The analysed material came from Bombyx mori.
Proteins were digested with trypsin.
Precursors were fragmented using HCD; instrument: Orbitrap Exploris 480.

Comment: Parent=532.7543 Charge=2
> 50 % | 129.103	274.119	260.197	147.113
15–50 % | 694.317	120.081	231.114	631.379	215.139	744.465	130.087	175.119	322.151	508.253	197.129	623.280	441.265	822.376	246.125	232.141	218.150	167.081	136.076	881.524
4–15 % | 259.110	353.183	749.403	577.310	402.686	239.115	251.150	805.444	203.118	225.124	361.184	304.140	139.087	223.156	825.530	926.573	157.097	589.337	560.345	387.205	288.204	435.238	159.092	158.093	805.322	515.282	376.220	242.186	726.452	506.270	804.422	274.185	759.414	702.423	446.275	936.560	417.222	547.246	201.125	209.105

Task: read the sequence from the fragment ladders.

The precursor, m/z 532.7543 with charge state 2+, has neutral mass 1063.494 Da.

For the y series, read from the C-terminus and start from water plus a proton (19.018):
y1 175.119: +156.101 = R
y2 232.141: +57.022 = G
y3 361.184: +129.043 = E
y4 508.253: +147.069 = F
y5 623.280: +115.027 = D
y6 694.317: +71.037 = A
y7 822.376: +128.059 = Q
MH+ - last y ion: 242.13 = a gap that fits E + L/I, or K + N (order open)

What the steps support is [gap 242.13]QADFEGR; they leave the rest open.

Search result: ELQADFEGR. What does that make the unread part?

242.13 Da is EL, whose residues add up to 242.127.
Its calculated mass is 1063.493 Da, and the precursor gives 1063.494.

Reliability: 99%
Annotation:
  120.081 imm. F
  158.093 y1-NH3
  175.119 y1
  215.139 a2
  225.124 b2-H2O
  232.141 y2
  353.183 b3-H2O
  361.184 y3
  402.686 y7-H2O^2
  508.253 y4
  623.280 y5
  694.317 y6
  822.376 y7